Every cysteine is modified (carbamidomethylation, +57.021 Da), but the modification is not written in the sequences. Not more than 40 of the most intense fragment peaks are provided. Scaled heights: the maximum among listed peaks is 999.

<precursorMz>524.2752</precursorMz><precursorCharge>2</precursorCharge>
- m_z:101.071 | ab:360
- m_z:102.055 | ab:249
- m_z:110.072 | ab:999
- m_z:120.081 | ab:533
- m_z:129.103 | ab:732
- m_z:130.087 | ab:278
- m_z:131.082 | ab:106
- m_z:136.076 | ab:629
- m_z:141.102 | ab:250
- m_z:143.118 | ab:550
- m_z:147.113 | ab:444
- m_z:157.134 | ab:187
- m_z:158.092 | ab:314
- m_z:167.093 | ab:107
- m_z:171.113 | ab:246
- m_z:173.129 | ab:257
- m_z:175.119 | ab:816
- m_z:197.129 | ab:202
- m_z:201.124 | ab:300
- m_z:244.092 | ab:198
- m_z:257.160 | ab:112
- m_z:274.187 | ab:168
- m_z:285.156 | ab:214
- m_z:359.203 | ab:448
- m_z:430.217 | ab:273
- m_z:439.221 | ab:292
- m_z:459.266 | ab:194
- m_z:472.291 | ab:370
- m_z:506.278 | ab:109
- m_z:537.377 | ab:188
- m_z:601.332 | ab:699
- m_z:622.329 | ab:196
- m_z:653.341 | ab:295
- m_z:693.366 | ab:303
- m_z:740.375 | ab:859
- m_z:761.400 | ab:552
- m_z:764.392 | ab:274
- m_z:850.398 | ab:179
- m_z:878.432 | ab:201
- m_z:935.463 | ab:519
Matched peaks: 175.119 y1, 506.278 y4, 653.341 y5, 740.375 y6, 439.221 y7(2+), 171.113 b2, 158.092 y1-17, 430.217 y7-18(2+), 143.118 a2, 110.072 H immonium, 120.081 F immonium
Hits: {"AVHSFLMSR": "confident, 99%"}
Error: +2.6 ppm; Intensity explained: 37%; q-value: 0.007; Protein match: Diamine oxidase [copper-containing] (Aoc1, Q8JZQ5); Residues: 43-51; Species: Mus musculus; Measured neutral mass: 1046.536 Da; Residues the ladder does not order: A1-V2, L6-S8

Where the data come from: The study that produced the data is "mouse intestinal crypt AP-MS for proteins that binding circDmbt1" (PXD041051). Sample from Mus musculus. Recorded for this sample: material: intestinal crypt protein extract; treatment: circDmbt1 RNA probe pull-down; extract: biotin RNA probe pull-down eluate. Cleavage enzyme: trypsin. The measurements used Q Exactive as the mass spectrometer and HCD for fragmentation.